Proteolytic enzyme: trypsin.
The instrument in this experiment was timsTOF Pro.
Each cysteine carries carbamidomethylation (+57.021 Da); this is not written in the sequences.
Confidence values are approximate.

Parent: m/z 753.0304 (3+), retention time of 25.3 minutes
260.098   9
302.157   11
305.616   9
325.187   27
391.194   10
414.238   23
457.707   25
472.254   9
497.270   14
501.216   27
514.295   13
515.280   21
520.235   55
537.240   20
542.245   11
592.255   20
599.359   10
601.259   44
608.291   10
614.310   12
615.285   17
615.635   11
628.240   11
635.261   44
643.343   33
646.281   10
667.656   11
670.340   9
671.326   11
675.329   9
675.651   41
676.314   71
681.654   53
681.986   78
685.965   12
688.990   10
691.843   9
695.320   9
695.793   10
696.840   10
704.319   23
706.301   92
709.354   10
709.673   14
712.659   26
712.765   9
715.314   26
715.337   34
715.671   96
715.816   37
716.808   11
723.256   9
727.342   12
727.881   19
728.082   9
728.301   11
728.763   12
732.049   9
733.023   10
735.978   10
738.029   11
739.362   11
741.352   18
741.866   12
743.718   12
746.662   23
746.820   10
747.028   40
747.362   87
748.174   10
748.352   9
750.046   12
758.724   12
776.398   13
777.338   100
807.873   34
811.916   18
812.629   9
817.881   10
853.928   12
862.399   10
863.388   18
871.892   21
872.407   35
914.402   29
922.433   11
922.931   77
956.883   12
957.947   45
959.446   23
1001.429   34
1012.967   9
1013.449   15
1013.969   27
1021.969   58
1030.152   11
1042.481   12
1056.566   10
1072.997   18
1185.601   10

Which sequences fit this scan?
LQQTTQKLDEASHAADESER
Posterior probability: 95%

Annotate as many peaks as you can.
777.338: y7 | 706.301: y6 | 747.362: p-17^3 | 520.235: y4 | 635.261: y5 | 601.259: y11^2 | 747.028: p-18^3 | 715.816: y13^2 isotope | 1001.429: y9 | 715.337: y19^3 | 914.402: y8 | 501.216: y9^2 | 715.314: y13^2 | 457.707: y8^2 | 592.255: y11-18^2 | 811.916: b15^2 | 776.398: b14^2 | 1056.566: b9 | 391.194: y3 | 1185.601: b10